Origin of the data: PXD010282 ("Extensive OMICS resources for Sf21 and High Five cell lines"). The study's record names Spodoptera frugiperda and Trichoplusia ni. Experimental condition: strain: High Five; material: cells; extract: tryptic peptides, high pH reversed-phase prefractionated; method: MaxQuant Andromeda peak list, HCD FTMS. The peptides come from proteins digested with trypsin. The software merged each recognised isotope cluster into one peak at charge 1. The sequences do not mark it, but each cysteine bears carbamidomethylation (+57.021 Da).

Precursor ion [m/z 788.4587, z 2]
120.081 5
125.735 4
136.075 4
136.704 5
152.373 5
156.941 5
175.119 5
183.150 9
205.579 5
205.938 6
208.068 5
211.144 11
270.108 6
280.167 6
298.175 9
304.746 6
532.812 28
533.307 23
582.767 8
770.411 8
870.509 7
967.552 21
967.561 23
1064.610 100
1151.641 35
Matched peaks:
- y1, 175.119
- int. PL-CO, 183.150
- int. PL, 211.144
- int. PLS-H2O, 280.167
- int. PLS, 298.175
- y10++, 532.812
- y8, 870.509
- y9, 967.561
- y10, 1064.610
- y11, 1151.641
Shortlist:
#1 ITPLSPPPSDIVIAR, 0.90
PTMs: none
Theoretical neutral mass: 1574.9032 Da
Intensity explained: 67%
Cleavages seen: 5 of 14
Stretches of unproven order: I1-L4, P8-A14